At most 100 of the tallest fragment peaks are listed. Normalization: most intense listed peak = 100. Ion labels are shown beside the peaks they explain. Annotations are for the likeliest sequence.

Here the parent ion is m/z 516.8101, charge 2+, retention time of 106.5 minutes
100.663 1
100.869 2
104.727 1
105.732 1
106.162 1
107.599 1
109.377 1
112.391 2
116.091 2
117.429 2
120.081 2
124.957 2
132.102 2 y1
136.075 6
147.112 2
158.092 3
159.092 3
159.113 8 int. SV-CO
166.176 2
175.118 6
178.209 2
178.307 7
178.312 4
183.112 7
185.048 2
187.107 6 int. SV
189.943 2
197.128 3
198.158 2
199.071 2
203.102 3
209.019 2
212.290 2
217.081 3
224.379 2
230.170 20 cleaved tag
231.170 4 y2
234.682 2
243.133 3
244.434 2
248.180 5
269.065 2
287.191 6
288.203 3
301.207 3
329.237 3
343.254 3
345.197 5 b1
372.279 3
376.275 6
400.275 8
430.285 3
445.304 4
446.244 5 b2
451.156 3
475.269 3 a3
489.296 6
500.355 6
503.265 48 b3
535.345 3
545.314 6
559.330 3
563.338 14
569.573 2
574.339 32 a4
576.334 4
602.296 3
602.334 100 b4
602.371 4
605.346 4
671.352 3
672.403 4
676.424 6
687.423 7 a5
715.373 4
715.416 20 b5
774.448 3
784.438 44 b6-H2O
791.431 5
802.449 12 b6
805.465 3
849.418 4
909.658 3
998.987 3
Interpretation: [TMT6plex]-DTGVISVL (secure)
Precursor mass error: -0.9 ppm; Matched intensity: 57%; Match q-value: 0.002; Protein's organism: Mus musculus; Cleavage: one end was not made by the enzyme; Residues the ladder does not order: none

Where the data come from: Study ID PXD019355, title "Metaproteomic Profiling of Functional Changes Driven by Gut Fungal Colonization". Species of origin: Mus musculus. Jejunal tissue lysed by bead-beating, trypsin digested, TMT 6-plex labelled, C18 nanoLC 120 min gradient, Orbitrap Fusion Lumos with MS2 and MS3 (SPS) acquisition. The sample: material: jejunal tissue. Enzyme used for proteolysis: trypsin. Instrument: Orbitrap Fusion Lumos; fragmentation: HCD.